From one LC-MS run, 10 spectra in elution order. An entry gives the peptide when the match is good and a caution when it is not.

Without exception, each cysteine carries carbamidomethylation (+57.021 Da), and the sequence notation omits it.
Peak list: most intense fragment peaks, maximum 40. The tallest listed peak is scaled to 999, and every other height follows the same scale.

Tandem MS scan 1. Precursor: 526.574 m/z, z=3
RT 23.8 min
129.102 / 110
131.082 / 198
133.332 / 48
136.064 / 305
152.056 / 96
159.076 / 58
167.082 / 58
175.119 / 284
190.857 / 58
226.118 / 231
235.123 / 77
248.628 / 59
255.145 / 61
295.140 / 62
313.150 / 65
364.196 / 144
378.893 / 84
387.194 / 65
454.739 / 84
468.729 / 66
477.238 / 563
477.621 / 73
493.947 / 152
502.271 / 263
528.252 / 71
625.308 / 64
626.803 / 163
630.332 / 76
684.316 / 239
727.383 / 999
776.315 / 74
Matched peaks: y1+ +R (175.119), y4+ +AQQ (502.271), y5+ +Q (630.332), y6+ +P (727.383), y6++ (364.196), b2+ +SA (159.076), b4-H2O+ (313.150), a2+ (131.082), PQ internal (226.118)
Rank 1: SATAS(ph)PQQPQAQQR
Confidence: 0.55
Other contenders: SAT(ph)ASPQQPQAQQR - 0.25; S(ph)ATASPQQPQAQQR - 0.10

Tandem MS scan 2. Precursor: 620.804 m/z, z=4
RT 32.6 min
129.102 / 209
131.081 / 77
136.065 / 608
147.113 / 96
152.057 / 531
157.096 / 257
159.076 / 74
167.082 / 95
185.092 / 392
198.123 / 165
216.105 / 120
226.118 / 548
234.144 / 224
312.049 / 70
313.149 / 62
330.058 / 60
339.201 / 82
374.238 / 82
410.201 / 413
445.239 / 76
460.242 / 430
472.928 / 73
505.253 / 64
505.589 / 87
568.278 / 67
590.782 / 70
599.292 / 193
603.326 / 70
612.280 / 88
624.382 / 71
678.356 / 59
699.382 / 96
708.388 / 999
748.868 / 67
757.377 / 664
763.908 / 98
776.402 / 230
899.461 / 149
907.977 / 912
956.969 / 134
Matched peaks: y1+ +K (147.113), y2+ +S (234.144), y4+ +PE (460.242), y12++ (757.377), y12+++ (505.253), y16++ (956.969), b2+ +AS (159.076), b6+ (568.278), y1-H2O+ (129.102), y10-H3PO4++ (603.326), y12-H3PO4++ (708.388), y12-NH3++ (748.868), y16-H3PO4++ (907.977), a2+ (131.081), SP-CO internal (157.096), SP-H2O internal (167.082), SP internal (185.092), PQ-CO internal (198.123), PQ internal (226.118), SPQ internal (313.149), QPL internal (339.201), PSPQ internal (410.201), y12+++ isotope (505.589)
Rank 1: ASPSPQPSSQPLQIHRQT(ph)PESK
Confidence: 0.90
Taxon: Homo sapiens

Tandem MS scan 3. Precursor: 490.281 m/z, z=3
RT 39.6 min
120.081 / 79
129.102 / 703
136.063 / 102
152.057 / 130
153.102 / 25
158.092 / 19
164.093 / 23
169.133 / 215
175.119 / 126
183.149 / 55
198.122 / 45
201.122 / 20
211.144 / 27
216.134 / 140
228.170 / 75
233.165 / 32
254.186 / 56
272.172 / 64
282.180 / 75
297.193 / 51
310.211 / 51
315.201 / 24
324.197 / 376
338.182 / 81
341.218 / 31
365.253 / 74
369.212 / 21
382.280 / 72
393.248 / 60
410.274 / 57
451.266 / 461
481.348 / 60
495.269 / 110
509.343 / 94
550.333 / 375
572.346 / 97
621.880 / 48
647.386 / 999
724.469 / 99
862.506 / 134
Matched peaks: y1+ +R (175.119), y2+ +Y (338.182), y3+ +L (451.266), y4+ +V (550.333), y5+ +P (647.386), y5++ (324.197), y7+ +SK (862.506), b2+ +KV (228.170), y1-NH3+ (158.092), y10-H3PO4++ (572.346), y11-H3PO4++ (621.880), b2-NH3+ (211.144), b3-H3PO4+ (297.193), b4-H3PO4+ (410.274), b5-H3PO4+ (509.343), b7-H3PO4+ (724.469), SK-H2O internal (198.122), SK internal (216.134), PVL internal (310.211), VSK internal (315.201)
Rank 1: KVS(ph)IVSKPVLYR
Confidence: 0.95
Taxon: Homo sapiens

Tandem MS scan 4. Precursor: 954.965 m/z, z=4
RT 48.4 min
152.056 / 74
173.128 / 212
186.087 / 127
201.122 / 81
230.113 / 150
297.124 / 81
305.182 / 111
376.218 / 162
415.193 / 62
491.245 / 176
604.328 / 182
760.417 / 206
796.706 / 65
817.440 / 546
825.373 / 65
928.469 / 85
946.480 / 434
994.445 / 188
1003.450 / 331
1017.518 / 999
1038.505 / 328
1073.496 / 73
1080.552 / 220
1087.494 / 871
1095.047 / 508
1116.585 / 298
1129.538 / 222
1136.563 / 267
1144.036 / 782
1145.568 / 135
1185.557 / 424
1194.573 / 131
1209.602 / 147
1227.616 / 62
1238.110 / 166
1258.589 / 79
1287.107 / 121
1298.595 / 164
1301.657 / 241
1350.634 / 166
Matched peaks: y3+ +SAK (305.182), y4+ +A (376.218), y5+ +D (491.245), y6+ +L (604.328), y8+ +GV (760.417), y9+ +G (817.440), y10+ +E (946.480), y11+ +A (1017.518), y12+ +V (1116.585), y14+ +GQ (1301.657), b2+ +SL (201.122), b16++ (825.373), b20++ (1003.450), b22++ +PA (1087.494), b23++ +I (1144.036), b24+++ +T (796.706), b25++ +Q (1258.589), b26++ +G (1287.107), y10-H2O+ (928.469), y13-NH3+ (1227.616), b14-H3PO4+ (1298.595), b20-H2O++ (994.445), b22-H3PO4++ (1038.505), b23-H3PO4++ (1095.047), b24-H3PO4++ (1145.568), b24-H2O++ (1185.557), b25-H3PO4++ (1209.602), b26-H3PO4++ (1238.110), a2+ (173.128), QG internal (186.087), TQ internal (230.113), TQGQ internal (415.193)
Rank 1: SLDGAAAVDSADRS(ph)PRPTSAPAITQGQVAEGGVLDASAK
Confidence: 0.70
Other contenders: SLDGAAAVDS(ph)ADRSPRPTSAPAITQGQVAEGGVLDASAK - 0.20
Taxon: Homo sapiens

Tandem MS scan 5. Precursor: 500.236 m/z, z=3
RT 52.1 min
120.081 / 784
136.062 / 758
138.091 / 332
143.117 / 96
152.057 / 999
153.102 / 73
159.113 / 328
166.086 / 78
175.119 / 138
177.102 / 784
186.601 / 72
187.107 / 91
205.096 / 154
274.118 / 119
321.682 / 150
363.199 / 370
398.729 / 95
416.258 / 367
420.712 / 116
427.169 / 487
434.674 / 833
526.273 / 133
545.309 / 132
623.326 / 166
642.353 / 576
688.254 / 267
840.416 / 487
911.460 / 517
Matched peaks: y1+ +R (175.119), y3+ +LQ (416.258), y4+ +E (545.309), y5+ +P (642.353), y5++ (321.682), b2+ +GF (205.096), y6-H3PO4++ (363.199), y7-H3PO4+ (840.416), y7-H3PO4++ (420.712), y8-H3PO4+ (911.460), b3-H2O+ (274.118), a2+ (177.102), SV-CO internal (159.113), SV internal (187.107), immonium F (120.081)
Rank 1: GFSVVADT(ph)PELQR
Confidence: 0.99
Taxon: Homo sapiens

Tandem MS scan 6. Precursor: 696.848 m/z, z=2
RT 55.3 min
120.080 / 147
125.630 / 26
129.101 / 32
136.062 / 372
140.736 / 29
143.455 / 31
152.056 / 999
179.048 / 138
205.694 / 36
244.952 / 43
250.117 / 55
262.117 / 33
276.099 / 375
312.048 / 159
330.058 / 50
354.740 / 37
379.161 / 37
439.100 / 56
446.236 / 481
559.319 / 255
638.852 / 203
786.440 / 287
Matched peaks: y4+ (446.236), y5+ +L (559.319), y7+ +NL (786.440)
Rank 1: QS(ph)PTLNLLPSSR
Confidence: 0.65
Other contenders: QSPT(ph)LNLLPSSR - 0.25
Taxon: Homo sapiens

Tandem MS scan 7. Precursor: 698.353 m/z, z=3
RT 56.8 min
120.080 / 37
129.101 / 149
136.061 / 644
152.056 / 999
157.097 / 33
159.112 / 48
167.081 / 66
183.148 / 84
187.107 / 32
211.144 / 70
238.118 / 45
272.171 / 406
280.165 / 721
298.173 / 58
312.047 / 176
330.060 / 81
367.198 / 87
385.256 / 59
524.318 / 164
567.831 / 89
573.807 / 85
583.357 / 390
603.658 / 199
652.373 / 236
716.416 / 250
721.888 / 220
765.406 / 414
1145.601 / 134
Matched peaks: y2+ +PR (272.171), y3+ +I (385.256), y5+ +PT (583.357), y10+ (1145.601), y13++ +PLS (721.888), y14++ +S (765.406), b2+ +VS (187.107), y6-H3PO4+ (652.373), y10-H3PO4++ (524.318), y11-H3PO4++ (567.831), y14-H3PO4++ (716.416), a2+ (159.112), PL-CO internal (183.148), PL internal (211.144), PLS-H2O internal (280.165), PLS internal (298.173)
Rank 1: VSS(ph)PLSPLSPGIKS(ph)PTIPR
Confidence: 0.90
Other contenders: VS(ph)SPLSPLSPGIKS(ph)PTIPR - 0.10
Taxon: Homo sapiens

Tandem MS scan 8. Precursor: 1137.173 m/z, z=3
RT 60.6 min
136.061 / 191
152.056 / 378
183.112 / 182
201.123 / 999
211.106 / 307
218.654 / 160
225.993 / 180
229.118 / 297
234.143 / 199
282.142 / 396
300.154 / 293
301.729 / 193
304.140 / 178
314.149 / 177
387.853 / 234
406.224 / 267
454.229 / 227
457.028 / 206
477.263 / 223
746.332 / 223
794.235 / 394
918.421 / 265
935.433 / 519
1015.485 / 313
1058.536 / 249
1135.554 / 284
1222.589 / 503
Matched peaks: y2+ +SK (234.143), y4+ +AT (406.224), y5+ +A (477.263), y9+ (935.433), y11+ +SL (1135.554), y12+ +S (1222.589), b2+ +EV (229.118), b3+ +A (300.154), y9-NH3+ (918.421), b2-H2O+ (211.106), b3-H2O+ (282.142), b5-H2O+ (454.229), a2+ (201.123)
Rank 1: EVAATEEDVTRLPS(ph)PTS(ph)PFSSLSQDQAATSK
Confidence: 0.40
Other contenders: EVAATEEDVT(ph)RLPSPTS(ph)PFSSLSQDQAATSK - 0.10; EVAATEEDVT(ph)RLPS(ph)PTSPFSSLSQDQAATSK - 0.10; EVAAT(ph)EEDVTRLPSPTS(ph)PFSSLSQDQAATSK - 0.05

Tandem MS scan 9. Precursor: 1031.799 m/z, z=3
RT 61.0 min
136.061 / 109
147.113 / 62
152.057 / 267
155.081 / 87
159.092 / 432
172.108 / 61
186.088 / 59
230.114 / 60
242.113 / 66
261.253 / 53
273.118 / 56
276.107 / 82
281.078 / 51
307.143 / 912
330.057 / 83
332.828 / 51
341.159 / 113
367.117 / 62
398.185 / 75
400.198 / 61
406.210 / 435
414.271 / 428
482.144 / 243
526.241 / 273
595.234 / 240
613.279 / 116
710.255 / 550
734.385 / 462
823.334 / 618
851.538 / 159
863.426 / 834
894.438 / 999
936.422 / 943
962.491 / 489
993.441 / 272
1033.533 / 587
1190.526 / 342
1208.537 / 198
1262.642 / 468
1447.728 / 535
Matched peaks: y1+ +K (147.113), y2+ +C (307.143), y3+ +V (406.210), y6+ +TNI (734.385), y7+ +E (863.426), y8+ +V (962.491), y9+ +A (1033.533), y11+ +TQ (1262.642), y13+ +GQ (1447.728), y16++ +PGW (894.438), b3-H3PO4+ (367.117), b4-H3PO4+ (482.144), b5-H3PO4+ (595.234), b6-H3PO4+ (710.255), b7-H3PO4+ (823.334), b8-H3PO4+ (936.422), b9-H3PO4+ (993.441), b11-H3PO4+ (1208.537), PG internal (155.081), GQ internal (186.088), QT internal (230.114), SPG internal (242.113), GQS internal (273.118), PGW internal (341.159), PGWGQ internal (526.241), immonium W (159.092)
Rank 1: S(ph)CHDLDLLGQSPGWGQTQAVETNIVCK
Confidence: 0.99
Taxon: Homo sapiens

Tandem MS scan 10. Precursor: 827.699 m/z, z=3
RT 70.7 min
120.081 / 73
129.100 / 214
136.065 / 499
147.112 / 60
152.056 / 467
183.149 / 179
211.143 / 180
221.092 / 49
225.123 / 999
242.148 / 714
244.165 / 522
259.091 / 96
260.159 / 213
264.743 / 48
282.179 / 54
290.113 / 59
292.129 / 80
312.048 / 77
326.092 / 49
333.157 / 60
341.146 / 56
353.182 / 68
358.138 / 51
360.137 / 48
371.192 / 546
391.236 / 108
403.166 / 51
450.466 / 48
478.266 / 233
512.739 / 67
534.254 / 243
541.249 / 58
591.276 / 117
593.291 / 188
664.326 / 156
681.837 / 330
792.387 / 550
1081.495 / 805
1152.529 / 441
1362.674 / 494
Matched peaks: y1+ +K (147.112), y2+ +P (244.165), y3+ +F (391.236), y4+ +S (478.266), y5+ +D (593.291), y6+ +A (664.326), y8+ +GA (792.387), b3+ +(ac)-SLQ (371.192), b4+ +Y (534.254), b5+ +G (591.276), y10-H3PO4++ (512.739), y11-H3PO4+ (1081.495), y11-H3PO4++ (541.249), y12-H3PO4+ (1152.529), y14-H3PO4+ (1362.674), y14-H3PO4++ (681.837), b2-H2O+ (225.123), b3-H2O+ (353.182), PL-CO internal (183.149), PL internal (211.143), YG internal (221.092), LQ internal (242.148), EE internal (259.091), PLA internal (282.179), QY internal (292.129), EET internal (360.137), immonium F (120.081)
Rank 1: (ac)-SLQYGAEETPLAGS(ph)YGAADSFPK
Confidence: 0.99
Taxon: Homo sapiens

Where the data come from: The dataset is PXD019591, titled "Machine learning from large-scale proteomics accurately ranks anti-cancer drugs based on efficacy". Source species: Homo sapiens. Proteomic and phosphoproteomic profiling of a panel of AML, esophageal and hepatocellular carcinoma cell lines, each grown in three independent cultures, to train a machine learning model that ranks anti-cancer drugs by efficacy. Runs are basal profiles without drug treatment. Conditions of this sample: material: cancer cell line. The proteins underwent trypsin digestion. What were the spectra measured on? Q Exactive Plus.